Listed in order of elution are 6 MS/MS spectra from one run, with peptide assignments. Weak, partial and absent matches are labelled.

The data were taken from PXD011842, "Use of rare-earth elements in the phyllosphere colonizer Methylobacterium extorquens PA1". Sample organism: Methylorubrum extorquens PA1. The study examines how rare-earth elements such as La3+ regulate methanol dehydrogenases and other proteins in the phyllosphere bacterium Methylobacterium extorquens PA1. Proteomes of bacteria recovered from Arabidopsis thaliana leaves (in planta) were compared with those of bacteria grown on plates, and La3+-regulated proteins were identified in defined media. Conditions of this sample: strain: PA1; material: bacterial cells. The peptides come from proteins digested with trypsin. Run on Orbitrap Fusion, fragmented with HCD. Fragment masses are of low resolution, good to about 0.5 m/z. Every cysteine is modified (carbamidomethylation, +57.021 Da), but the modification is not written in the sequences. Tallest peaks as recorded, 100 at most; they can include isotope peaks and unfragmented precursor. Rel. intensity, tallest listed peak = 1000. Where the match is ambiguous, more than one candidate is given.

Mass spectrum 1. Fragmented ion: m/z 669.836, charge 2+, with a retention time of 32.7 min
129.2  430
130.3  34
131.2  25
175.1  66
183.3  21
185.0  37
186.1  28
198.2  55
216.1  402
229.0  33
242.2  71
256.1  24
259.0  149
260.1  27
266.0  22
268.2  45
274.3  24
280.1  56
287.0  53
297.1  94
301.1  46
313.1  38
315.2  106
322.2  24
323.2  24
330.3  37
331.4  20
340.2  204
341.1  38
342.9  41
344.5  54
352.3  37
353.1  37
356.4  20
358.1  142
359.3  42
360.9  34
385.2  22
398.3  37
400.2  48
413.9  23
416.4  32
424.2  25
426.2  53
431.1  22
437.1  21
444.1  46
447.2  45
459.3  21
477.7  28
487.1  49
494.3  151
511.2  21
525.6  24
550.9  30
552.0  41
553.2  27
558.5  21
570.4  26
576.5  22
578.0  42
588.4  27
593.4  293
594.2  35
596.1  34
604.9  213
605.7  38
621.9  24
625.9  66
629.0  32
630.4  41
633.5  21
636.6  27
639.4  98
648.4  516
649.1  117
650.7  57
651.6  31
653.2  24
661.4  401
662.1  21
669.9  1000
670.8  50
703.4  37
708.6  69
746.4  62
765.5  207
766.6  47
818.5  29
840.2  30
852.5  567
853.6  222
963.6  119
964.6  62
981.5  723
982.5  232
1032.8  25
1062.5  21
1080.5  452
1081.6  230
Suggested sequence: (carb)-SKVESGDVGYVR
How sure: 0.65
Not ruled out: SK(carb)VESGDVGYVR - 0.10
Identified fragments (first sequence): y(1) 175.1, b(2)-NH3 242.2, y(2) 274.3, a(3) 330.3, b(3)-H2O 340.2, b(3) 358.1, b(3) iso1 359.3, a(4) 459.3, y(4) 494.3, y(5) 593.4, y(11)^2 604.9, y(6) 708.6, b(7) 746.4, y(7) 765.5, y(7) iso1 766.6, y(8) 852.5, y(8) iso1 853.6, y(9)-H2O 963.6, y(9)-H2O iso1 964.6, y(9) 981.5, y(9) iso1 982.5, y(10) 1080.5, y(10) iso1 1081.6

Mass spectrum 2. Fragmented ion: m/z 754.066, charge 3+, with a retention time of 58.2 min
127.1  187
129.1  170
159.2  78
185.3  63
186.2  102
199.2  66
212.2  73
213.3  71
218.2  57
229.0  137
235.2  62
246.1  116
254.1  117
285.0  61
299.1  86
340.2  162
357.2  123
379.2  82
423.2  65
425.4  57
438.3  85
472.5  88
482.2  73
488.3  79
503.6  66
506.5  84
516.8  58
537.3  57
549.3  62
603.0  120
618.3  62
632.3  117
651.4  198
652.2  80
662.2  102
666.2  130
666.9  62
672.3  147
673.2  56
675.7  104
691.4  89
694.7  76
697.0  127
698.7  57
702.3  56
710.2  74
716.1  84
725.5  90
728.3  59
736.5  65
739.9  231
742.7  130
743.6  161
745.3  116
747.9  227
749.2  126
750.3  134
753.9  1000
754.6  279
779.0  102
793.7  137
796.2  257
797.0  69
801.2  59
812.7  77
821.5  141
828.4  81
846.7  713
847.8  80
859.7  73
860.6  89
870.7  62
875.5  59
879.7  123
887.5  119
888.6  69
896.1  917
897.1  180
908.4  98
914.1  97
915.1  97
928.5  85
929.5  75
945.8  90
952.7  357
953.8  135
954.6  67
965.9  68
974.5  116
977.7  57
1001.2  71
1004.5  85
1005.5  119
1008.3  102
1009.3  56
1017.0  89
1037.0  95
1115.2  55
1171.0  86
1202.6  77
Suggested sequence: K(carb)GQIVTCEVVEVKDSGLEVK
How sure: 0.85
Modified residues: carbamylation on K1
Identified fragments: y(1)-H2O 129.1, b(2)-NH3 212.2, b(2) 229.0, y(2) 246.1, b(3)-NH3 340.2, b(3) 357.2, y(8)^2 438.3, y(4) 488.3, y(6) 632.3, y(12)^2 651.4, y(13)^2 716.1, y(14)^2 796.2, y(15)^2 846.7, y(8) 875.5, y(16)^2 896.1, y(17)^2 952.7, y(9) 974.5, b(18)^2 or y(18)-NH3^2 1008.3, y(18)^2 1017.0, y(11) 1202.6

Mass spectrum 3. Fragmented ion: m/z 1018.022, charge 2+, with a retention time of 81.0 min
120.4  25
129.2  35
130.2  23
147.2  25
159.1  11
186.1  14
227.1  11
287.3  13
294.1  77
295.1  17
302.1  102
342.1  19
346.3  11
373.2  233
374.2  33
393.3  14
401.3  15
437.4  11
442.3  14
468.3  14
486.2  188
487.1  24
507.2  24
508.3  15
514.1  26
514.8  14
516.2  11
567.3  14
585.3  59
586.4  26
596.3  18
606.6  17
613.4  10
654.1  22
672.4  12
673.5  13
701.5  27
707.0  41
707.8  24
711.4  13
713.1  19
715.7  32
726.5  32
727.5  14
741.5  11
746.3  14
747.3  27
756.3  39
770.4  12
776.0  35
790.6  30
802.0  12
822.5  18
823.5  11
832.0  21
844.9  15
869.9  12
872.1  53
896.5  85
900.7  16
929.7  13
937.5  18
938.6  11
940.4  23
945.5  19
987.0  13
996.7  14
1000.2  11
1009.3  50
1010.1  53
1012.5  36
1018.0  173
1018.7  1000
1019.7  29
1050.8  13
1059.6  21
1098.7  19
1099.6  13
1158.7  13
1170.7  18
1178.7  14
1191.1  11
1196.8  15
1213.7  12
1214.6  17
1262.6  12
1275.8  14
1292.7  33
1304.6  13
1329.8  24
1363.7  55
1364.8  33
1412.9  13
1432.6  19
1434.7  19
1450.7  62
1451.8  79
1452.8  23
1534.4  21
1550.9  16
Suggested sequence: (fo)-TDGALVSANKLDDTVNVFK
How sure: 0.90
Modified residues: formylation on the N-terminus
Identified fragments: y(1) 147.2, b(2)-H2O 227.1, y(2) 294.1, b(3) 302.1, b(4) 373.2, b(4) iso1 374.2, y(3) 393.3, b(5)-H2O 468.3, b(5) 486.2, b(5) iso1 487.1, y(4) 507.2, b(6)-H2O 567.3, b(6) 585.3, b(6) iso1 586.4, b(7)-H2O 654.1, b(7) 672.4, y(7) 822.5, y(7) iso1 823.5, y(15)^2 832.0, y(8) 937.5, y(8) iso1 938.6, parent-H2O^2 1009.3, b(11) 1098.7, b(11) iso1 1099.6, y(10) 1178.7, y(11) 1292.7, y(12) 1363.7, y(12) iso1 1364.8, y(13)-H2O 1432.6, y(13) 1450.7

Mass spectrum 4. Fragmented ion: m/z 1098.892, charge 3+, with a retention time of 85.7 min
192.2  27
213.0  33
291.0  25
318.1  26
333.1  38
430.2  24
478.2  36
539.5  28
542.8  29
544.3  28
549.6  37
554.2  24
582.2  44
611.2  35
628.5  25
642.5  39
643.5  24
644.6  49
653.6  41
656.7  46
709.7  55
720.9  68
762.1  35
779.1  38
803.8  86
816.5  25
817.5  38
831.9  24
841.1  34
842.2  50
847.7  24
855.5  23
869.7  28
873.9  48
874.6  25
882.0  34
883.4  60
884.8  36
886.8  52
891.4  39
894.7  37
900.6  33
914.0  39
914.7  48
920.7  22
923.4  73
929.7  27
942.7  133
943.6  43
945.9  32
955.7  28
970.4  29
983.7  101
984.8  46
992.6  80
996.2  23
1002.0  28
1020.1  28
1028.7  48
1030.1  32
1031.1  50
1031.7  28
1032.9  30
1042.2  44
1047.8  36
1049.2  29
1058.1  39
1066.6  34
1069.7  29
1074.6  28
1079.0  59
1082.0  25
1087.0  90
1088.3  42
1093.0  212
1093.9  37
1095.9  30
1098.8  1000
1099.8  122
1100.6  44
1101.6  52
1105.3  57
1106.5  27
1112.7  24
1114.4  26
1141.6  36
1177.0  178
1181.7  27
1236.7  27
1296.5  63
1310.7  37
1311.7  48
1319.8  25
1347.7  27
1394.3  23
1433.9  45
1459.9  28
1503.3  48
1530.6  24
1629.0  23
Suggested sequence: no reliable match

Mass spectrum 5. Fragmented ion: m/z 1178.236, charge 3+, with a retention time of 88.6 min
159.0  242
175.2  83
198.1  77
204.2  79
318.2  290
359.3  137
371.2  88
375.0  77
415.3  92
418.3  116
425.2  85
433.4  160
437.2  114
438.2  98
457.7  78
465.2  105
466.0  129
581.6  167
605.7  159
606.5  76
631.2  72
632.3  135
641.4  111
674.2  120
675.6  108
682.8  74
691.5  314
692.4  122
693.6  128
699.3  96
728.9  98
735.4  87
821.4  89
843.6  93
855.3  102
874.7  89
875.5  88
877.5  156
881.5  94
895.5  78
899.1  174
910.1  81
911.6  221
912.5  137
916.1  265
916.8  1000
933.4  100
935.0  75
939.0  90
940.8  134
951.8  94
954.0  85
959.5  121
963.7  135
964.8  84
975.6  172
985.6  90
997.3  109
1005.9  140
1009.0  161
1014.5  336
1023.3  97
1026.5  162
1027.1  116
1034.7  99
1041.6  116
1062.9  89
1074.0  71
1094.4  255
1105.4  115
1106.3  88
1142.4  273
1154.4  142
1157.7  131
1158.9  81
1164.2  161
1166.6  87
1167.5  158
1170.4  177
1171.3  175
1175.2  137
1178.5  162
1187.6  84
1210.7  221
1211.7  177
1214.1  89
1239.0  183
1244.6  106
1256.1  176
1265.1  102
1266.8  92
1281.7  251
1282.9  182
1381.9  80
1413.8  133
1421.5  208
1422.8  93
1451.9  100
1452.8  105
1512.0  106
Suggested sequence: AMDFVQGQQTSGASSISQWAAVAALDGTQEHLAR as its M+1 isotope
How sure: 0.30
Not ruled out: AMDFVQGQQTSGASSISQ(deam)WAAVAALDGTQEHLAR - 0.20; AMDFVQGQQTSGASSISQWAAVAALDGTQ(deam)EHLAR - 0.20
Identified fragments (first sequence): W immonium 159.0, y(1) 175.2, b(3) 318.2, y(3) 359.3, a(4) 437.2, b(4) 465.2, y(6)-H2O 735.4, b(8) 877.5, y(8) 911.6, y(9) 1026.5, y(20)^2 1062.9, y(23)^2 1170.4, y(11) 1210.7, y(11) iso1 1211.7, y(12) 1281.7, y(14) 1451.9, y(14) iso1 1452.8

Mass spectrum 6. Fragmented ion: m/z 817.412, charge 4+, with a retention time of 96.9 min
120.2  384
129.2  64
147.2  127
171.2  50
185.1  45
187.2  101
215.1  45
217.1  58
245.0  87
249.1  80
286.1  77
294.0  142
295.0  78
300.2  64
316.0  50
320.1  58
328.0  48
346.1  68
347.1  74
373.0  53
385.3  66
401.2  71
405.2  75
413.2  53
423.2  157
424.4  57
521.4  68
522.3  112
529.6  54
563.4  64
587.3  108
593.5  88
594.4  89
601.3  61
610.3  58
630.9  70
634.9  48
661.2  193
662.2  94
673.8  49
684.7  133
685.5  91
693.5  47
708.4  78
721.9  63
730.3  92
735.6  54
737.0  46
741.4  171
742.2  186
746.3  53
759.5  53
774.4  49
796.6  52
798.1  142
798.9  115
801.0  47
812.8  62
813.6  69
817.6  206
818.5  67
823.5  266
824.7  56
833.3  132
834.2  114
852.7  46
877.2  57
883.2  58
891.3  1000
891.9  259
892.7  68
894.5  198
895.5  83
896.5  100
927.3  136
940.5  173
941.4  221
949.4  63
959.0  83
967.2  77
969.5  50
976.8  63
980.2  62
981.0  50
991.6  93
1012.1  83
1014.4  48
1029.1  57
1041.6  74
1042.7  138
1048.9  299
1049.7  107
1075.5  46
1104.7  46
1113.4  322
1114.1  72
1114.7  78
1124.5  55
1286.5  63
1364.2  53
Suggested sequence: YGVDKPDLRNPLIIADVTDEFADDAVEFK as its M+1 isotope
How sure: 0.85
Modified residues: none
Identified fragments: F immonium 120.2, y(1) 147.2, y(2) 294.0, b(3) 320.1, y(3)-H2O 405.2, y(3) 423.2, y(4) 522.3, b(5) 563.4, y(5) 593.5, b(16)^3 594.4, b(18)^3 661.2, y(6) 708.4, b(13)^2 741.4, b(14)^2 798.1, y(14)^2 801.0, y(7) 823.5, b(15)^2 833.3, b(16)^2 891.3, b(24)^3 891.9, y(8) 894.5, y(8) iso1 895.5, b(17)^2 or y(17)-H2O^2 940.5, y(9) 1041.6, b(19)^2 1048.9, b(20)^2 1113.4